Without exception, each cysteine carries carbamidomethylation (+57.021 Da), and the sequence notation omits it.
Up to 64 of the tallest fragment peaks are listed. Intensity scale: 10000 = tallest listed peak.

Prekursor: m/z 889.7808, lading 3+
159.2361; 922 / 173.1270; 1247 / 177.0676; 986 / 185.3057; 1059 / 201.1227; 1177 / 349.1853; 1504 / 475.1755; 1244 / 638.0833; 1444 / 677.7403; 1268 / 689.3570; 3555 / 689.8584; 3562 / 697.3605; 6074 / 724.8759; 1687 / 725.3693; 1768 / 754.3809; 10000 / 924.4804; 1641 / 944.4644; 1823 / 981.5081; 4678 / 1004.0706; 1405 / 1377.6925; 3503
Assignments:
mz,ion
697.3605,y7
349.1853,y7(2+)
754.3809,y8
924.4804,y10
981.5081,y11
689.3570,y15(2+)
724.8759,y16(2+)
201.1227,b2
944.4644,b9-H2O
173.1270,a2
689.8584,y15(2+) iso1
Sequence: SIELDGTFVGAEAPGELGGLGPGPAEAR
Certainty: 90%
PTMs: none
Formula: C116H183N31O41
Explained intensity: 73%
Cleavages seen: 7 of 27
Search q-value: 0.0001
Protein: Sodium/calcium exchanger 2 (SLC8A2, Q9UPR5)
Location: 279-306
Species: Homo sapiens
Residues the ladder does not order: S1-I2, E3-E12, P14-L17, G19-L20, P22-R28

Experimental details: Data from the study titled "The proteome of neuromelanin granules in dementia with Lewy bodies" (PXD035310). The biological material was derived from Homo sapiens. Digestion protease: trypsin. Precursors were fragmented using HCD; instrument: Orbitrap Fusion Lumos.